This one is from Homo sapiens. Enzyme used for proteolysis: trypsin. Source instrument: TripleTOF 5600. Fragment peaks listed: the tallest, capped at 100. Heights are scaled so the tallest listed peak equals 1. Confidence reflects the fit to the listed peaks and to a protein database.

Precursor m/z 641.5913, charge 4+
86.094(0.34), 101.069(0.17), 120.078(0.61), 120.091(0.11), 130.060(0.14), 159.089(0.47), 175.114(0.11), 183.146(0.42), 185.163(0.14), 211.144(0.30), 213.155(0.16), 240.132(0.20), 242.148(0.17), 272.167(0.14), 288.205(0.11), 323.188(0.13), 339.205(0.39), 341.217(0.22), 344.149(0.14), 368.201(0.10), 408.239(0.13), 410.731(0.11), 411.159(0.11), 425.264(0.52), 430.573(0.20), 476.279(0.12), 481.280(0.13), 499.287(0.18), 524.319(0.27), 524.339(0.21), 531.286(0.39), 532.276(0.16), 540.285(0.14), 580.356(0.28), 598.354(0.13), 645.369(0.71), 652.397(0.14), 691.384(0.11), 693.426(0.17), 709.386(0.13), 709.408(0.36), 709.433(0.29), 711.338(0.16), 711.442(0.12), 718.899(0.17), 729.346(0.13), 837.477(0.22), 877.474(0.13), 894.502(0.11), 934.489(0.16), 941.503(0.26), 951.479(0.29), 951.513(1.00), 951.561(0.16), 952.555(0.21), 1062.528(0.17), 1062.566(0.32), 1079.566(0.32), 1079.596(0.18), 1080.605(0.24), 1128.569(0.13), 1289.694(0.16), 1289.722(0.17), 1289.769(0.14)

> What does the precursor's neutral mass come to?
Applying (m/z − 1.00728) × 4 yields 2562.336 Da.

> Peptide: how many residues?
23 residues long.

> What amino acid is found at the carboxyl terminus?
Arginine, i.e. R.

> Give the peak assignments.
imm. L/I = 86.094, imm. F = 120.078, imm. W = 159.089, a(2) = 185.163, int PL = 211.144, y(2) = 288.205, int PLQ = 339.205, b(3) = 341.217, int LDD = 344.149, y(3)-NH3 = 408.239, y(7)-NH3^2+ = 410.731, y(3) = 425.264, y(12)^3+ = 430.573, b(5)-H2O = 481.280, b(5) = 499.287, y(4) = 524.339, y(10)^2+ = 540.285, b(6)-H2O = 580.356, b(6) = 598.354, y(12)^2+ = 645.369, y(5) = 652.397, b(7)-H2O = 693.426, y(6) = 709.408, b(7) = 711.442, y(13)^2+ = 718.899, y(7) = 837.477, y(8)-NH3 = 877.474, y(8) = 894.502, y(9)-NH3 = 934.489, b(9) = 941.503, y(9) = 951.513, y(10)-NH3 = 1062.528, y(10) = 1079.566, y(12) = 1289.694

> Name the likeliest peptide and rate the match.
VLQASVLDDWFPLQGGQGQVHLR (prob. 0.99)

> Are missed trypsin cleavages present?
No site was missed.